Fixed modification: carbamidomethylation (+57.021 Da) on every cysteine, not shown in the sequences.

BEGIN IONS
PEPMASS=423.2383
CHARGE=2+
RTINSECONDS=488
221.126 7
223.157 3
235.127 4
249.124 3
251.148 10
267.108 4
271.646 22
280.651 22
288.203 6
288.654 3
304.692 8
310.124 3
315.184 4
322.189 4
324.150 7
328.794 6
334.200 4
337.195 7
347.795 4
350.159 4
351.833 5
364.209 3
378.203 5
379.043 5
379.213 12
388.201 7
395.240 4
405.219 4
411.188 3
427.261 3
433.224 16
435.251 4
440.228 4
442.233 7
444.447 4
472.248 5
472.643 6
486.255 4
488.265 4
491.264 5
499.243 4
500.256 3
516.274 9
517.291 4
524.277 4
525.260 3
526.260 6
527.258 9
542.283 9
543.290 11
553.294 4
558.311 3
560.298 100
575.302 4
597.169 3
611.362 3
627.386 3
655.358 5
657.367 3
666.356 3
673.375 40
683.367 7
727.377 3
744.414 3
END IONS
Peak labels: 322.189 [y2 +FR], 560.298 [y4 +HT], 280.651 [y4++], 673.375 [y5 +L], 337.195 [y5++], 744.414 [y6 +A], 524.277 [b5], 542.283 [y4-H2O], 271.646 [y4-H2O++], 655.358 [y5-H2O], 727.377 [y6-NH3], 405.219 [b4-H2O], 221.126 [internal TF-CO], 223.157 [internal LH-CO], 249.124 [internal TF], 251.148 [internal LH]
Best match: TALHTFR
Chance of being right: 85%
Modifications: none | Formula: C38H60N12O10 | Calculated monoisotopic mass: 844.4555 Da | Explained intensity: 50% | Precursor neutral mass: 844.462 Da

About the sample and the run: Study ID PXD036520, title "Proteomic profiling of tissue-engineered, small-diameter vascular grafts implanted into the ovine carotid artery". Origin (species): Ovis aries. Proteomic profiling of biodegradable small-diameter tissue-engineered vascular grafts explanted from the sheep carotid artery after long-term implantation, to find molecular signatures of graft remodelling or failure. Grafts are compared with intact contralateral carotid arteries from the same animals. Digested with trypsin. Spectra were acquired on timsTOF Pro.